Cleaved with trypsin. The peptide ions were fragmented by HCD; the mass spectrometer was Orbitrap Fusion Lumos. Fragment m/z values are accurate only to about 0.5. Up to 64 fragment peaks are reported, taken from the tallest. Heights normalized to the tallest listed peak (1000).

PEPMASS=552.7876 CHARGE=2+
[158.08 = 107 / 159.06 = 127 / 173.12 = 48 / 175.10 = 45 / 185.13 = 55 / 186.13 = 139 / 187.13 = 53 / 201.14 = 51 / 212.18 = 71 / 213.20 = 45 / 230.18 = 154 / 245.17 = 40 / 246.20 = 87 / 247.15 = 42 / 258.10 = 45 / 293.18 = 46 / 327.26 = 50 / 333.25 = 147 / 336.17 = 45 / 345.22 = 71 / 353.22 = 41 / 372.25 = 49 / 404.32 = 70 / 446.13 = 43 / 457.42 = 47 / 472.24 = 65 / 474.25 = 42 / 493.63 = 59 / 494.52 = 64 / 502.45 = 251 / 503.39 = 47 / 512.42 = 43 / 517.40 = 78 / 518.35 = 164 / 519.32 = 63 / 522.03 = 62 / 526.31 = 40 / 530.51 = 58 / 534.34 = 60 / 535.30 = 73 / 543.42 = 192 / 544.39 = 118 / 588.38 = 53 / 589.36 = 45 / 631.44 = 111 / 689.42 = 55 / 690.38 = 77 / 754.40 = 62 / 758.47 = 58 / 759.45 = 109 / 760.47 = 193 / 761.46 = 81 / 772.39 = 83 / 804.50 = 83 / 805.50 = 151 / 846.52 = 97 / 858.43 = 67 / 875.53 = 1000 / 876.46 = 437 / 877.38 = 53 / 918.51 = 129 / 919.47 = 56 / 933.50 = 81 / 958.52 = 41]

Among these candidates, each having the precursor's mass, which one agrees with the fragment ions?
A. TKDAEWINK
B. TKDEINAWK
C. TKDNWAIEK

B; TKDEINAWK.

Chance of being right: 99%
Assignments: 875.53 y7, 876.46 y7 isotope, 502.45 y8++, 760.47 y6, 518.35 y4, 230.18 b2, 333.25 y2, 159.06 immonium W, 631.44 y5, 772.39 b7, 761.46 y6 isotope, 212.18 b2-H2O, 345.22 b3, 404.32 y3, 858.43 y7-NH3, 519.32 y4 isotope, 754.40 b7-H2O, 327.26 b3-H2O, 474.25 b4, 958.52 b8